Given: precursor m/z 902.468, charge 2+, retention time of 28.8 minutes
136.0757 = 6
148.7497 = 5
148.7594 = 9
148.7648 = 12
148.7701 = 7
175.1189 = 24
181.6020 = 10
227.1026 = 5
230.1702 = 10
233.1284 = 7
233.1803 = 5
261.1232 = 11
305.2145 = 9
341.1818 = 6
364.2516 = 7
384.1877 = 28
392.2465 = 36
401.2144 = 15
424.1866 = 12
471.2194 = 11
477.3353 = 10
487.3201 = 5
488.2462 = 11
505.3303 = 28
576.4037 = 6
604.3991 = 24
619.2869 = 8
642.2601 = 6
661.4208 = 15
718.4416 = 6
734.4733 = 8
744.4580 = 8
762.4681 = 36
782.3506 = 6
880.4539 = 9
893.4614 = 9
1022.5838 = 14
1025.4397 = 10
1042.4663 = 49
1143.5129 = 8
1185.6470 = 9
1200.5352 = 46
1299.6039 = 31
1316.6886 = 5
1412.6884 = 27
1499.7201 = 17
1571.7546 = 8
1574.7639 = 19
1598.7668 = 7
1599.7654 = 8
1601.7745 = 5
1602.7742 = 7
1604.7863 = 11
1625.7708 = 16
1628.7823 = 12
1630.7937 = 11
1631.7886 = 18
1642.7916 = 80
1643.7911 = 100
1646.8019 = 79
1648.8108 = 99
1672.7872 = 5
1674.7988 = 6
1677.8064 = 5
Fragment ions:
m/z 175.1189: y1 +R
m/z 401.2144: y3 +PE
m/z 488.2462: y4 +S
m/z 619.2869: y5 +M
m/z 782.3506: y6 +Y
m/z 1042.4663: y8 +PY
m/z 1143.5129: y9 +T
m/z 1200.5352: y10 +G
m/z 1299.6039: y11 +V
m/z 1412.6884: y12 +L
m/z 392.2465: b1 +(+304.21)-S
m/z 505.3303: b2 +L
m/z 604.3991: b3 +V
m/z 661.4208: b4 +G
m/z 762.4681: b5 +T
m/z 1022.5838: b7 +PY
m/z 1185.6470: b8 +Y
m/z 1316.6886: b9 +M
m/z 384.1877: y3-NH3
m/z 471.2194: y4-NH3
m/z 1025.4397: y8-NH3
m/z 487.3201: b2-H2O
m/z 744.4580: b5-H2O
m/z 364.2516: a1
m/z 477.3353: a2
m/z 576.4037: a3
m/z 734.4733: a5
m/z 893.4614: precursor-H2O^2
m/z 227.1026: int PE
m/z 233.1284: int PY-CO
m/z 261.1232: int PY
m/z 424.1866: int PYY
m/z 642.2601: int PYYMS
m/z 136.0757: imm(Y)
m/z 305.2145: whole tag
Rank 1: (+304.21)-SLVGTPYYMSPER - 99%
Modifications: a TMTpro tag on the N-terminus
Chemical formula: C75[13C]7H127N17[15N]2O24S
Theoretical neutral mass: 1802.9198 Da
Cleavages seen: 10 of 12
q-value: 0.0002
Precursor neutral mass: 1802.921 Da
Cleavage: one end was not made by the enzyme
Stretches of unproven order: P6-Y7, P11-E12

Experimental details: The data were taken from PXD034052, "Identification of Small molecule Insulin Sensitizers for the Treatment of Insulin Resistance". The sample derives from Mus musculus. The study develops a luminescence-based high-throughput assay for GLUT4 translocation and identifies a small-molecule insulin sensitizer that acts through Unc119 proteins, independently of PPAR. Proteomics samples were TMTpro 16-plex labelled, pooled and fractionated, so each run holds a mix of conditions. The sample: multiplex: pooled TMTpro-16plex channels of mixed experimental conditions. The peptides result from digestion with trypsin. The fragmentation method was HCD, and the measurements were made on Orbitrap Eclipse.